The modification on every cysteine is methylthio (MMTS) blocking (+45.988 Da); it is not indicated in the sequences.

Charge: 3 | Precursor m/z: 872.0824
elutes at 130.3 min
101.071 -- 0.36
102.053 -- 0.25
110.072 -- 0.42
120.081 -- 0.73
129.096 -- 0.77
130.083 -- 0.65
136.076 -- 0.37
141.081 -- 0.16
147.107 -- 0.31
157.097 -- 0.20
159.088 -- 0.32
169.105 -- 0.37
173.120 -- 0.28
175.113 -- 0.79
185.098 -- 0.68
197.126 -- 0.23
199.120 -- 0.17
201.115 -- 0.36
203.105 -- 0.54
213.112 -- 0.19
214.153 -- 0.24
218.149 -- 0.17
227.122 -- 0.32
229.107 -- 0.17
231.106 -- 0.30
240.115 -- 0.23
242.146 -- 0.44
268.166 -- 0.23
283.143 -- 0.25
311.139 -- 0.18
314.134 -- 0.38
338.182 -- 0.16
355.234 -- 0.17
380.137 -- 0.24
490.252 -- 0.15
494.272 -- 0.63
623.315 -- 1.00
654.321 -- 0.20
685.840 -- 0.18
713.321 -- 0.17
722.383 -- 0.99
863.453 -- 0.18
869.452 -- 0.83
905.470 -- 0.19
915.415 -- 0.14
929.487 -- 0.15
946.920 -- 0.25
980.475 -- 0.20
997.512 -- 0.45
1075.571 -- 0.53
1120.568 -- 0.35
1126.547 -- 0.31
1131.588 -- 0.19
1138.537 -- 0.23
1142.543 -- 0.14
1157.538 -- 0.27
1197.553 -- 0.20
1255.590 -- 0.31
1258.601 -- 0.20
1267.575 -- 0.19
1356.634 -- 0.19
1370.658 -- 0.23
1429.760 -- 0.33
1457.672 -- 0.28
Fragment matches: y(2) = 338.182, y(4) = 494.272, y(5) = 623.315, y(6) = 722.383, y(7) = 869.452, y(8) = 997.512, y(9) = 1126.547, y(10) = 1255.590, y(11) = 1356.634, y(12) = 1457.672, b(2) = 203.105, b(8) = 915.415, b(10) = 1157.538, b(11) = 1258.601, b(16) 2+ = 946.920, y(8)-NH3 = 980.475, y(8)-H2O 2+ = 490.252, y(20)-H2O 2+ = 1197.553, b(3)-H2O = 314.134, int(GV) = 157.097, Q immonium = 101.071, E immonium = 102.053, H immonium = 110.072, F immonium = 120.081, Y immonium = 136.076
Top hit: TTEFGEIHELTTEEQFVEGVYR
How sure: 0.99
Mods: none
Precursor error: +0.7 ppm
Share of listed intensity explained: 46%
Cleavages seen: 12 of 21
Organism: Gallus gallus
Order not shown by the fragments: E3-H8, E9-L10, G19-V20, Y21-R22

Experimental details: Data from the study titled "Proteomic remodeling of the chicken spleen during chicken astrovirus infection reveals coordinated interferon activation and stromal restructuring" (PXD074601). The specimen is from Gallus gallus. Experimental condition: strain: specific-pathogen-free White Leghorn; material: spleen; time: 4 days post-infection. Enzyme used for proteolysis: trypsin. Instrument used: Q Exactive.